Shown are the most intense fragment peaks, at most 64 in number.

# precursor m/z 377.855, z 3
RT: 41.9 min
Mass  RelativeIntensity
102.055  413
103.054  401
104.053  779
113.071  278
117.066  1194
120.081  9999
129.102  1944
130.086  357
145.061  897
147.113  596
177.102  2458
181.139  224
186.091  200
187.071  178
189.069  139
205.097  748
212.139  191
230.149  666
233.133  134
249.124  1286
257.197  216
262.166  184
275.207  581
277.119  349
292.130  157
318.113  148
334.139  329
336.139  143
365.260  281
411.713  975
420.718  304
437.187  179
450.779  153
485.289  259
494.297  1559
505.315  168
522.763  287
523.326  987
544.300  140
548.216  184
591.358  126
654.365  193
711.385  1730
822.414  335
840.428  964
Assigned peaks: 120.08: imm. F | 177.10: internal GF-CO | 129.10: y1-H2O | 711.39: y6 | 249.12: internal FT | 117.07: a2 | 523.33: y4 | 411.71: y7-H2O 2+ | 840.43: y7 | 145.06: b2 | 104.05: imm. M | 205.10: internal GF | 230.15: internal TK | 147.11: y1 | 275.21: y2 | 102.06: imm. E | 130.09: y1-NH3 | 277.12: internal FE | 822.41: y7-H2O | 334.14: internal GFE | 420.72: y7 2+ | 522.76: y9 2+ | 257.20: y2-H2O | 654.37: y5 | 212.14: internal TK-H2O | 262.17: y4 2+ | 437.19: internal GMFT | 187.07: internal EG | 505.32: y4-H2O | 292.13: b3 | 318.11: internal EGM | 336.14: internal GMF | 189.07: internal GM
Peptide: SGFEGMFTKK
Certainty: almost certain
PTMs: none; Elemental formula: C51H78N12O15S; Backbone bonds with an ion: 8 of 9; Organism: Homo sapiens; Order not shown by the fragments: F7-T8

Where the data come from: The sample derives from Homo sapiens. Proteolysis was carried out with trypsin. Fragmentation used: HCD.